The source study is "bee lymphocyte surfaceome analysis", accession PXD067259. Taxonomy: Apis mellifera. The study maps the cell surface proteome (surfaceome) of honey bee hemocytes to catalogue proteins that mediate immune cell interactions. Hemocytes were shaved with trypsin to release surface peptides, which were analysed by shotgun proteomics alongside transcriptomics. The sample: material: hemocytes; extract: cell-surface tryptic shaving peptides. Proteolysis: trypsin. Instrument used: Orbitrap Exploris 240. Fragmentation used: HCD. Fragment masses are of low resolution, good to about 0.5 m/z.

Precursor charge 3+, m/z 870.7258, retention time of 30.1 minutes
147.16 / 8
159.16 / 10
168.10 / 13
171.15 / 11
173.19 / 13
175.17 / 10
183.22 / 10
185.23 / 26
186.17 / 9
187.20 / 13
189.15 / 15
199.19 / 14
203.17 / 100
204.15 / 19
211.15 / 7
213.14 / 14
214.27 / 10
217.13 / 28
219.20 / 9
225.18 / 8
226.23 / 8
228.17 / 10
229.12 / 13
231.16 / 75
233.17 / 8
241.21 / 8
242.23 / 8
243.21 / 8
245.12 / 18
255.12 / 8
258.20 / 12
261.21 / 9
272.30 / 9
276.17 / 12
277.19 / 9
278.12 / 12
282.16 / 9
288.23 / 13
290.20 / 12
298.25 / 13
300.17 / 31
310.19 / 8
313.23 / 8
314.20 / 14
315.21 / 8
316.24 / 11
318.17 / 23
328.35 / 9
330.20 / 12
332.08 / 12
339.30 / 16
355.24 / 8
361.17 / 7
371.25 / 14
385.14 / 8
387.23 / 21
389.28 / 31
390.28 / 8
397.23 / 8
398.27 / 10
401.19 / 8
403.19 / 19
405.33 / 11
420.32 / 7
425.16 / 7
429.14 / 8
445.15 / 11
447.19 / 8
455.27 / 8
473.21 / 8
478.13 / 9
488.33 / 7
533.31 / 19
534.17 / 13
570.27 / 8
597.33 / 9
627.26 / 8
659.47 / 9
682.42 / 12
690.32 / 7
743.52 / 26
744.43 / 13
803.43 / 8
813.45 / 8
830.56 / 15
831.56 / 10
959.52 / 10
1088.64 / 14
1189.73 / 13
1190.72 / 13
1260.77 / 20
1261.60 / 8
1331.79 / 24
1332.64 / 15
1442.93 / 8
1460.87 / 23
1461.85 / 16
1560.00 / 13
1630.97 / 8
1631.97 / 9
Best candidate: TESEADESMAVEAATEESPIKEEK
Confidence: very strong
Modified residues: none | Theoretical neutral mass: 2609.1538 Da | Mass error: +0.7 ppm | Intensity explained: 41% | Protein match: H/ACA ribonucleoprotein complex subunit 4 (LOC413805, A0A7M7H2M4) | Location: 475-498 | Organism: Apis mellifera | Measured neutral mass: 2609.156 Da
Fragment ions: 147.16 y1, 203.17 a2, 213.14 b2-H2O, 231.16 b2, 258.20 y2-H2O, 276.17 y2, 290.20 a3, 300.17 b3-H2O, 318.17 b3, 387.23 y3-H2O, 405.33 y3, 447.19 b4, 533.31 y4, 743.52 y6, 744.43 y6 iso1, 813.45 y7-NH3, 830.56 y7, 959.52 y8, 1088.64 y9, 1189.73 y10, 1260.77 y11, 1331.79 y12, 1460.87 y13, 1461.85 y13 iso1, 1560.00 y14, 1630.97 y15, 1631.97 y15 iso1